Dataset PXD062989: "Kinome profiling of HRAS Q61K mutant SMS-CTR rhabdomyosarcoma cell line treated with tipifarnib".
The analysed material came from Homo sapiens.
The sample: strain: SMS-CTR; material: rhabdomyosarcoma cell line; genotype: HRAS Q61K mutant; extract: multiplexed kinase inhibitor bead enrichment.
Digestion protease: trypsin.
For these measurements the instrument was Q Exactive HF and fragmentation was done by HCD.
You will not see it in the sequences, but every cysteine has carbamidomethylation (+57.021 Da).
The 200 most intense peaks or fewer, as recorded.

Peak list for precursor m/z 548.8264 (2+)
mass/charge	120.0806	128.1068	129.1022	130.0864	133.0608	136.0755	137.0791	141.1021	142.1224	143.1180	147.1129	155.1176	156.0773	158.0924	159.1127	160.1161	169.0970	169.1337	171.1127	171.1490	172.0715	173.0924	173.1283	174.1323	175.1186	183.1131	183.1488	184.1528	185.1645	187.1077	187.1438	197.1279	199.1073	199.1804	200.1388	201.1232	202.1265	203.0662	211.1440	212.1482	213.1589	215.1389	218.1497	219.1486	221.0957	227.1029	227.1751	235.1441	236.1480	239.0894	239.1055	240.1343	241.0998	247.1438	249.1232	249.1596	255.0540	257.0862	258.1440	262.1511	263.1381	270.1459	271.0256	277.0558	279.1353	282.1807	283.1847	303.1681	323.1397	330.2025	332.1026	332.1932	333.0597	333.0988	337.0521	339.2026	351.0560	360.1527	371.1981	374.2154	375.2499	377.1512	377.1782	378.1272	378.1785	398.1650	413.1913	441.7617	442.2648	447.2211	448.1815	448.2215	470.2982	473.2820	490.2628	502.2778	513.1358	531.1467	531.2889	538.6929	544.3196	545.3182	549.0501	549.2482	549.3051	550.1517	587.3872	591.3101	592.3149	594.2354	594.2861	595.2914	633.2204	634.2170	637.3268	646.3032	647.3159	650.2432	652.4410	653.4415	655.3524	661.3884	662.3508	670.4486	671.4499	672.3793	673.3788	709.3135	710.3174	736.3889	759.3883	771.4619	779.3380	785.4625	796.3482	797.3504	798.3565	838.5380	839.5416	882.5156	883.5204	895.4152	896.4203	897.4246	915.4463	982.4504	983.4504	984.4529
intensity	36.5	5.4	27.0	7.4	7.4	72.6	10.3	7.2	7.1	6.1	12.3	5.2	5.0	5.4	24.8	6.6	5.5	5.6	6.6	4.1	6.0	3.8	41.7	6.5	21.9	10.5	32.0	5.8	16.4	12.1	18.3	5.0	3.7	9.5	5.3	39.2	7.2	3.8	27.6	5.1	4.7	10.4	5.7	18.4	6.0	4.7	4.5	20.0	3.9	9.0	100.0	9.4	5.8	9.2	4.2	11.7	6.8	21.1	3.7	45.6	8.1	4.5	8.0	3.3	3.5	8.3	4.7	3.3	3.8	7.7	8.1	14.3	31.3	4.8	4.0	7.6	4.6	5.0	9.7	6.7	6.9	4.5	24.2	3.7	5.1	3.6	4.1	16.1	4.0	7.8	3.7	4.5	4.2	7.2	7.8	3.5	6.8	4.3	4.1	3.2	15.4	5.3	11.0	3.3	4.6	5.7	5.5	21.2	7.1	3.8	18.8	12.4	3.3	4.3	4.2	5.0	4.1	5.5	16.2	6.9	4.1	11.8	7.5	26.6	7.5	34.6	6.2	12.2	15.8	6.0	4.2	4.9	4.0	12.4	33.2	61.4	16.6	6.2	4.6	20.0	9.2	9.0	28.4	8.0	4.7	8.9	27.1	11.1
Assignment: ITPLQAVAQR
P(correct): 0.90
Alternatives: none found
Modifications: none
Chemical formula: C48H85N15O14
Precursor error: -1.6 ppm
Matched intensity: 12%
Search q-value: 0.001
From protein: DNA-dependent protein kinase catalytic subunit (PRKDC, P78527)
Protein positions: 2791-2800
Specificity: one end was not made by the enzyme
Order not shown by the fragments: I1-T2, A8-Q9
Marked peaks: 158.0924 = y1-17, 175.1186 = y1, 187.1438 = a2, 197.1279 = b2-18, 215.1389 = b2, 374.2154 = y3, 441.7617 = y8(2+), 442.2648 = y8(2+) M+1, 473.2820 = y4, 544.3196 = y5, 545.3182 = y5 M+1, 655.3524 = y6-17, 672.3793 = y6, 673.3788 = y6 M+1, 785.4625 = y7, 882.5156 = y8, 883.5204 = y8 M+1